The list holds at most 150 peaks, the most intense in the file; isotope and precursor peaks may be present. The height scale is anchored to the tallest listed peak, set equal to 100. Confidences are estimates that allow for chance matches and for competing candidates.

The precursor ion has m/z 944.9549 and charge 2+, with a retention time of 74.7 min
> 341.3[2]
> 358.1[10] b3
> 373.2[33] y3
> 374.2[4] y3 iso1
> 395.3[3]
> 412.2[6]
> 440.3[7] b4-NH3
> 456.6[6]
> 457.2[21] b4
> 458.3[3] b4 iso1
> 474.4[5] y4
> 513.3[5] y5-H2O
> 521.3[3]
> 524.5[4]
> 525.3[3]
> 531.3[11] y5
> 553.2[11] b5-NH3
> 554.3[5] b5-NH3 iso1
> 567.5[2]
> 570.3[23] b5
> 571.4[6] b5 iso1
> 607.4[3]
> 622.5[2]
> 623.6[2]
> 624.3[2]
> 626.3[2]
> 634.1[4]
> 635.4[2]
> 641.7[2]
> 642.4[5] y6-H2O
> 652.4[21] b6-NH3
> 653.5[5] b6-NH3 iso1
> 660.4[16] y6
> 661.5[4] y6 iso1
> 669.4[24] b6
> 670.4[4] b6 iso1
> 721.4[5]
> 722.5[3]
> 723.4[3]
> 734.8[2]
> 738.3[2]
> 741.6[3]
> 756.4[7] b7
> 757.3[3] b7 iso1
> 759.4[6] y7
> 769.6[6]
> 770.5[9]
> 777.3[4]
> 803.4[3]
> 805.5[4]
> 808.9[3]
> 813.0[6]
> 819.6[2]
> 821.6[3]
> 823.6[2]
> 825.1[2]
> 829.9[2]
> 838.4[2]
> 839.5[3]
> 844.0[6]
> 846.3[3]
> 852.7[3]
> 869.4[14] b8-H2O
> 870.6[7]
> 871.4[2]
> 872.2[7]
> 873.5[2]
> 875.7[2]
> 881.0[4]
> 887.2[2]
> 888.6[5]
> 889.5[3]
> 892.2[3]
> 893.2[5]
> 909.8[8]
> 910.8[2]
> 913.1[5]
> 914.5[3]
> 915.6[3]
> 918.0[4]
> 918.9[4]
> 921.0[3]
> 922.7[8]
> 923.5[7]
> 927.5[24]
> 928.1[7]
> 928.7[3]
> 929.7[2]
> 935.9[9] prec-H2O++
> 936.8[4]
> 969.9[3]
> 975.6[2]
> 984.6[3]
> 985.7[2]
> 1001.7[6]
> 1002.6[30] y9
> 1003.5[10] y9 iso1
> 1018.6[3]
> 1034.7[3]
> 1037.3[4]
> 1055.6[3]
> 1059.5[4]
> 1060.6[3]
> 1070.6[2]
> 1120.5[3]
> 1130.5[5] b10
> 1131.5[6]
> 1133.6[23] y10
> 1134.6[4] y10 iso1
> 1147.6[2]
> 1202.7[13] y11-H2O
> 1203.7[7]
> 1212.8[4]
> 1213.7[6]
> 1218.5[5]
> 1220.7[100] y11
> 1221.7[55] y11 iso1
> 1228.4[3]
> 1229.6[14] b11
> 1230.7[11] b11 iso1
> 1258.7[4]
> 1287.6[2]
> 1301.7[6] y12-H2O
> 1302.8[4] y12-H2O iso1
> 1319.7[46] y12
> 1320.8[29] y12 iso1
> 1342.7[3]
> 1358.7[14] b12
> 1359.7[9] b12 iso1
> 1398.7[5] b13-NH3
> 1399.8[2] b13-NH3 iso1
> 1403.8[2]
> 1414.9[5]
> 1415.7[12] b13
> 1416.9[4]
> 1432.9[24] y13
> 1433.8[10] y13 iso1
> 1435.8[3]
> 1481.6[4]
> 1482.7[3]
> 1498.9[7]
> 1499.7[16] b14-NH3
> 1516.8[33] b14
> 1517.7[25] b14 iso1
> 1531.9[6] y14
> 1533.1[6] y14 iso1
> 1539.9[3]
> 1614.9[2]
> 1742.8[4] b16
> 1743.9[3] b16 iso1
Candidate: [Carbamidomethyl]-GNEVIVSMNEVEGTPEK
Confidence in the match: leaning
Observed mass: 1887.895 Da

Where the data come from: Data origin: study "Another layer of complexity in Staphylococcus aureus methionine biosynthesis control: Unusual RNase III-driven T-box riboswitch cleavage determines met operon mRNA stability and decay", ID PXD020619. The sample originates from Staphylococcus aureus subsp. aureus str. Newman. The sample: strain: Newman; material: cells; medium: chemically defined medium without methionine; treatment: methionine addition after methionine deprivation; dose: 10 mM methionine; time: 240 min after methionine addition; method: Orbitrap Elite, label-free. Digestion protease: trypsin. Fragmentation = CID. Fragment masses are of low resolution, good to about 0.5 m/z.